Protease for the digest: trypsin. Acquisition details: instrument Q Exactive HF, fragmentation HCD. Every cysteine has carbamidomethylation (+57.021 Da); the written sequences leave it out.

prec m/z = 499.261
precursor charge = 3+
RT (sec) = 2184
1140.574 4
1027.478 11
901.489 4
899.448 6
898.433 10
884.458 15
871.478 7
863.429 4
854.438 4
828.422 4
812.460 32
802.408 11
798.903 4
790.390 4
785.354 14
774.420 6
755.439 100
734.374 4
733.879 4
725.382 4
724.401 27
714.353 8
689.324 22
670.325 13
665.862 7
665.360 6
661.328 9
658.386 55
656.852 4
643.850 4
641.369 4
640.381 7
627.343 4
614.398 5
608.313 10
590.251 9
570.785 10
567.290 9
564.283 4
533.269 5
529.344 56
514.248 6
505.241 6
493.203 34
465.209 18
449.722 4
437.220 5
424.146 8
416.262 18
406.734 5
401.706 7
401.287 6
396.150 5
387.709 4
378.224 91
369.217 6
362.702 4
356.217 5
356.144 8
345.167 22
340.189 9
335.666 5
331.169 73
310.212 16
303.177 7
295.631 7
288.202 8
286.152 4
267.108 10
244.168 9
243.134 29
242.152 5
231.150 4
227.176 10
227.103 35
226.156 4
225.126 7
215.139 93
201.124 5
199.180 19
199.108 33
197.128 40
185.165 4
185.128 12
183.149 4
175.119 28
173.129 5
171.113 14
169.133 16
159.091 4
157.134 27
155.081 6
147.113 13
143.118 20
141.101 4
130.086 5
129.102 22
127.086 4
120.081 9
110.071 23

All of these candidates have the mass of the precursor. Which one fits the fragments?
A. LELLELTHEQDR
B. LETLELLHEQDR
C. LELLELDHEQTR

Answer: C

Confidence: 98%
What each peak is: 215.139 = a2, 243.134 = b2, 175.119 = y1, 110.071 = imm(H), 785.354 = y6, 670.325 = y5, 1027.478 = y8, 570.785 = y9(2+), 898.433 = y7, 661.328 = b11(2+), 225.126 = b2-H2O, 505.241 = y8-H2O(2+), 514.248 = y8(2+), 533.269 = y4, 356.217 = b3, 335.666 = y5(2+), 449.722 = y7(2+)
Probable co-eluting peptide: ALGPEQLLR [z=2] - 185.128 = b2, 242.152 = b3, 288.202 = y2, 401.287 = y3, 529.344 = y4, 658.386 = y5, 755.439 = y6, 812.460 = y7